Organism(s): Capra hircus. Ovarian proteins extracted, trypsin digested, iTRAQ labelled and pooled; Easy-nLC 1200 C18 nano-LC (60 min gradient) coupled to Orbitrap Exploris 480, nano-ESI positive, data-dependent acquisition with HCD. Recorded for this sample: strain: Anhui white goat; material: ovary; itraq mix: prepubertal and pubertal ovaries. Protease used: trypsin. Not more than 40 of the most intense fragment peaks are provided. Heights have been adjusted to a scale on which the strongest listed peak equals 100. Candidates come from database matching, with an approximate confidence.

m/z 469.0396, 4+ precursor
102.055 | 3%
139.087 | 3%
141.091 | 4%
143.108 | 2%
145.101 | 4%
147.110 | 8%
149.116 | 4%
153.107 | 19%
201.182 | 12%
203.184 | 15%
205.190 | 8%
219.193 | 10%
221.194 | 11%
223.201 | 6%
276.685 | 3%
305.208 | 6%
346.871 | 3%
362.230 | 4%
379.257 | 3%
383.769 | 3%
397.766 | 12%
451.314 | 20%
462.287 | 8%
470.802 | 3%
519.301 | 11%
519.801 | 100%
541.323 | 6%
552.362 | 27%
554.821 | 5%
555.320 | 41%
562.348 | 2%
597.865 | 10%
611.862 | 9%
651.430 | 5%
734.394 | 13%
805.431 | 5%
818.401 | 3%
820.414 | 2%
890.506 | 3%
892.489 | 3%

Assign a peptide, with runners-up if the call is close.
[iTRAQ8plex]-GK[iTRAQ8plex]EDALVTK[iTRAQ8plex]
ID confidence: secure

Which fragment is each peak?
mz,ion
451.314,y1
552.362,y2
276.685,y2²⁺
651.430,y3
362.230,b1
397.766,b2²⁺
462.287,b3²⁺
519.801,b4²⁺
555.320,b5²⁺
611.862,b6²⁺
562.348,int. K[iTRAQ8plex]E
102.055,immonium E
305.208,intact tag

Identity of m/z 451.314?
m/z 451.314 is due to y1, that is, the last residue (K), charge 1+.

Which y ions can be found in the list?
y1, y2 and y3.

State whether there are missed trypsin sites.
1, C-terminal to K2.